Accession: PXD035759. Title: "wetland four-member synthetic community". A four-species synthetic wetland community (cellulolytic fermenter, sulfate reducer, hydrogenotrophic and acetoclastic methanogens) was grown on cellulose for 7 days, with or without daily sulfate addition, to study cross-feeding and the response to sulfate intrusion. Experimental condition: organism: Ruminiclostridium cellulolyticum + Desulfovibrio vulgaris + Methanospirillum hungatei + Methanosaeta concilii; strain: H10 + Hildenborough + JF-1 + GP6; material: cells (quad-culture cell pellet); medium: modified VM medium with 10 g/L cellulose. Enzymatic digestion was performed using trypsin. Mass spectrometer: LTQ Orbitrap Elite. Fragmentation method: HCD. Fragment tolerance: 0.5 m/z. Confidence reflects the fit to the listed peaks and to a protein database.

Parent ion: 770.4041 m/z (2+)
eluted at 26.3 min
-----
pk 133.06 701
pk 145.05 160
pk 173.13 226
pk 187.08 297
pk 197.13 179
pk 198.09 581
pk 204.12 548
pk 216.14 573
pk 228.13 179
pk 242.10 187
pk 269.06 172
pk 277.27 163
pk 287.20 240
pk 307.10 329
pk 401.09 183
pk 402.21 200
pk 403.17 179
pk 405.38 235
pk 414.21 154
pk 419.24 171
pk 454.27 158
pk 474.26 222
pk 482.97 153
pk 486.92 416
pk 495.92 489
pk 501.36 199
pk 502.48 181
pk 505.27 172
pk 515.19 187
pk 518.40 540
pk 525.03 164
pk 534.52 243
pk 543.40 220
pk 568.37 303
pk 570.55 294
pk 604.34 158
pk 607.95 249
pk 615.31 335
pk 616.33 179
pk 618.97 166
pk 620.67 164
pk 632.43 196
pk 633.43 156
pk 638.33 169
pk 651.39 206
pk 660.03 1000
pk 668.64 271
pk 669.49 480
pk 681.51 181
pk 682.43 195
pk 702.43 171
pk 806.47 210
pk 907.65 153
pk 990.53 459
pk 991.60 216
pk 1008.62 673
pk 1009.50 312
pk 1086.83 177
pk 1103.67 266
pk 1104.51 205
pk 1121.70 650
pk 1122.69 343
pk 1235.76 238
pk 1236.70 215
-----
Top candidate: KYLLNSSTTINTAN
Estimated confidence: 99%
Not ruled out: n/a
Modified residues: none
Formula: C66H110N18O24
Calculated monoisotopic mass: 1538.7940 Da
Precursor mass error: -0.3 ppm
Intensity explained: 42%
Bonds covered: 10 of 13
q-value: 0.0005
Source protein: Endoglucanase F (celCCF, P37698)
Residues: 684-697
Measured neutral mass: 1538.794 Da
Stretches of unproven order: K1-L3
Assignments: y1 = 133.06 | y2 = 204.12 | y4 = 419.24 | y6 = 633.43 | b3 = 405.38 | b4 = 518.40 | b5 = 632.43 | b7 = 806.47 | b8 = 907.65 | b8++ = 454.27 | b9 = 1008.62 | b10 = 1121.70 | b11 = 1235.76 | y2-NH3 = 187.08 | y3-H2O = 287.20 | y4-NH3 = 402.21 | b4-NH3 = 501.36 | b6-NH3 = 702.43 | b9-H2O = 990.53 | b10-H2O = 1103.67 | b9 isotope = 1009.50 | b10-H2O isotope = 1104.51 | b10 isotope = 1122.69 | b11 isotope = 1236.70